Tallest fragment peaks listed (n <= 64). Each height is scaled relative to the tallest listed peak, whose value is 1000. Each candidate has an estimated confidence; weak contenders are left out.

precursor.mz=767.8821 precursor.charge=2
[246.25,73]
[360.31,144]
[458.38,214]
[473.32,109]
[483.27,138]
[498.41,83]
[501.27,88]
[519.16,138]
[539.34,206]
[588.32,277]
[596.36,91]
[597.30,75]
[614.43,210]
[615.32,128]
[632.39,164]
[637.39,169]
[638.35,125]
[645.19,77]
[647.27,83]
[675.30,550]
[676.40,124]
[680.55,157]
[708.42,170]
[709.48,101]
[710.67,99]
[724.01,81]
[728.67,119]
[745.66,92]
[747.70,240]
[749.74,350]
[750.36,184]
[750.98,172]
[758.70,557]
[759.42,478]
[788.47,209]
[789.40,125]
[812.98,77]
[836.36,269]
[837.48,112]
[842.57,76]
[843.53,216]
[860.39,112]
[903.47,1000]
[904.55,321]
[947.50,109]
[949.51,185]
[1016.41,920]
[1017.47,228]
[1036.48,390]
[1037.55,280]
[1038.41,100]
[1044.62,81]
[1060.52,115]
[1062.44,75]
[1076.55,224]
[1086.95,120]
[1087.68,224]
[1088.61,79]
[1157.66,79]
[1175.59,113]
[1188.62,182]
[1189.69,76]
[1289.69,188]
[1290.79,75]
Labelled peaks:
360.31	y3 +ANR
473.32	y4 +I
588.32	y5 +D
675.30	y6 +S
788.47	y7 +L
903.47	y8 +D
1016.41	y9 +I
1087.68	y10 +A
1188.62	y11 +T
1289.69	y12 +T
645.19	y12^2+
246.25	b2 +MN
519.16	b5 +TTA
632.39	b6 +I
860.39	b8 +DL
947.50	b9 +S
1062.44	b10 +D
1175.59	b11 +I
501.27	b5-H2O
842.57	b8-H2O
1157.66	b11-H2O
758.70	precursor-H2O^2+
676.40	y6 iso1
789.40	y7 iso1
904.55	y8 iso1
1017.47	y9 iso1
1088.61	y10 iso1
1189.69	y11 iso1
1290.79	y12 iso1
Match: MNTTAIDLSDIANR
P(correct): 99%
Other contenders: none
Molecular formula: C62H107N19O24S
Theoretical neutral mass: 1533.7457 Da
Mass error: +2.6 ppm
Cleavages seen: 10 of 13
Precursor neutral mass: 1533.750 Da
Residues whose order the peaks leave open: M1-N2, A12-R14

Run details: Organisms in this study: Bathymodiolus thermophilus and Bathymodiolus azoricus. The proteins were cleaved with trypsin. MS2 resolution: low (0.5 m/z tolerance).